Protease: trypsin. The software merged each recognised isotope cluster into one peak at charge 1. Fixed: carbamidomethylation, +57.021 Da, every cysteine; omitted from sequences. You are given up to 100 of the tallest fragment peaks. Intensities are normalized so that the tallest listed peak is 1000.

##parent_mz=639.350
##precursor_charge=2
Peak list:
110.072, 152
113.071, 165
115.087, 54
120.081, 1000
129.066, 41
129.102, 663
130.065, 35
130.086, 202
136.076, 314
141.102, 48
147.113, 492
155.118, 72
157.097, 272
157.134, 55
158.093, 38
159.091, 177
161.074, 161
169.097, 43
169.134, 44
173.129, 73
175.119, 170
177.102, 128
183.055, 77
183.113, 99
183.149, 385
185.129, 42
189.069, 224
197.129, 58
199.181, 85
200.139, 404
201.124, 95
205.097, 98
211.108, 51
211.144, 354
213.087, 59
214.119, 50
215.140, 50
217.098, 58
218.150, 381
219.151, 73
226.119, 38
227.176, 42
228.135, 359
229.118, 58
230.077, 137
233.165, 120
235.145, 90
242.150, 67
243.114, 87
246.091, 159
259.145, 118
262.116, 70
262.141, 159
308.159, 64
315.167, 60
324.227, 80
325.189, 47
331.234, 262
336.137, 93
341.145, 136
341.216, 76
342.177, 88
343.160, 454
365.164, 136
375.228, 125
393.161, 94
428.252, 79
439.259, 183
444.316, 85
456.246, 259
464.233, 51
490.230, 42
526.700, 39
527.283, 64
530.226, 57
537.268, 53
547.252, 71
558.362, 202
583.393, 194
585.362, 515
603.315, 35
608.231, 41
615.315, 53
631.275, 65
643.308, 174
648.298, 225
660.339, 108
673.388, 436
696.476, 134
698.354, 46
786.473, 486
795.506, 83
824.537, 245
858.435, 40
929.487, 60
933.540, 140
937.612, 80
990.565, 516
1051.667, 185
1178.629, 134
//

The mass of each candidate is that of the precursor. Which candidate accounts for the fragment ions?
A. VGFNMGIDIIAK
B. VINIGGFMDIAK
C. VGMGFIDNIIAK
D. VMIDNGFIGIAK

Best fit: C
Matched b and y ions stand at 6 for A, 4 for B, 11 for C and 4 for D.

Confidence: near certain, 99%
Explained peaks: 147.11 (y1+), 218.15 (y2+), 331.23 (y3+), 444.32 (y4+), 558.36 (y5+), 673.39 (y6+), 786.47 (y7+), 933.54 (y8+), 990.57 (y9+), 1178.63 (y11+), 157.10 (b2+), 130.09 (y1-NH3+), 200.14 (y2-H2O+), 201.12 (y2-NH3+), 129.10 (a2+), 246.09 (int GMG), 336.14 (int MGF), 341.22 (int NII), 343.16 (int IDN), 393.16 (int GMGF), 456.25 (int IDNI), 490.23 (int FIDN), 120.08 (imm. F), 219.15 (y2+ M+1)